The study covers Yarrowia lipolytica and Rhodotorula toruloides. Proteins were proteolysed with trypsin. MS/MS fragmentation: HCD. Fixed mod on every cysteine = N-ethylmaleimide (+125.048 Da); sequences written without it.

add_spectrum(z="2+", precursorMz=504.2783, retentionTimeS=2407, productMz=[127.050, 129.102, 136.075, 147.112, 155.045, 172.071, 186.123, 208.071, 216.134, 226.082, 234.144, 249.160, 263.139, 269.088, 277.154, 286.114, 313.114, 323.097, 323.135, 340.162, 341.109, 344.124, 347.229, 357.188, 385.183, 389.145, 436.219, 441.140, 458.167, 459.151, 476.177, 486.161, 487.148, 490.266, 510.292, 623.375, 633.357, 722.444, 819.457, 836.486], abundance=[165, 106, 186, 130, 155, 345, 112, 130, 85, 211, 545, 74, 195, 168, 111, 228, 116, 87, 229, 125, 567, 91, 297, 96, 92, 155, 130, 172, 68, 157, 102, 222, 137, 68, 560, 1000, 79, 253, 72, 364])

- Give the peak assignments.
  y1 +K (147.112); y2 +S (234.144); y3 +I (347.229); y4 +Y (510.292); y5 +L (623.375); y6 +V (722.444); y7 +N (836.486); b2 +GN (172.071); b3 +N (286.114); b4 +V (385.183); y1-H2O (129.102); y2-H2O (216.134); y7-NH3 (819.457); b2-NH3 (155.045); b3-NH3 (269.088); a4 (357.188); internal LY-CO (249.160); internal LY (277.154); internal NVLY (490.266); imm. Y (136.075)

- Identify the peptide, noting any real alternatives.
  GNNVLYISK [0.99]